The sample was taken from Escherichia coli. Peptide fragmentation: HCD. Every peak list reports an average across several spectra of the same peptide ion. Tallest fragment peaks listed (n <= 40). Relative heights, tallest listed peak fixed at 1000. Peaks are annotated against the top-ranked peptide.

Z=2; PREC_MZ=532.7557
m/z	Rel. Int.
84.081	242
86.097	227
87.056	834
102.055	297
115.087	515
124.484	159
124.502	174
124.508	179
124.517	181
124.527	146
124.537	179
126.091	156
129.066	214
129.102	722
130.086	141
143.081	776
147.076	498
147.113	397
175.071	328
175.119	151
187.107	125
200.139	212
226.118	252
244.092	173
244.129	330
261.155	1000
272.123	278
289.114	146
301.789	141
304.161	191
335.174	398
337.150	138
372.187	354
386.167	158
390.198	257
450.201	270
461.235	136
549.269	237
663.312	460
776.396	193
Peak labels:
84.081,immonium K-NH3
86.097,immonium L/I
87.056,immonium N
129.102,y1-H2O
130.086,y1-NH3
147.076,a2
147.113,y1
175.071,b2
272.123,internal VDG
289.114,b3
335.174,y3
386.167,internal NVDG
450.201,y4
549.269,y5
663.312,y6
776.396,y7
Top candidate: SSNLNVDGMK, 99%
PTMs: none
Calculated monoisotopic mass: 1063.4968 Da
Explained intensity: 46%
Source protein: D-alanyl-D-alanine carboxypeptidase DacC (dacC, P08506)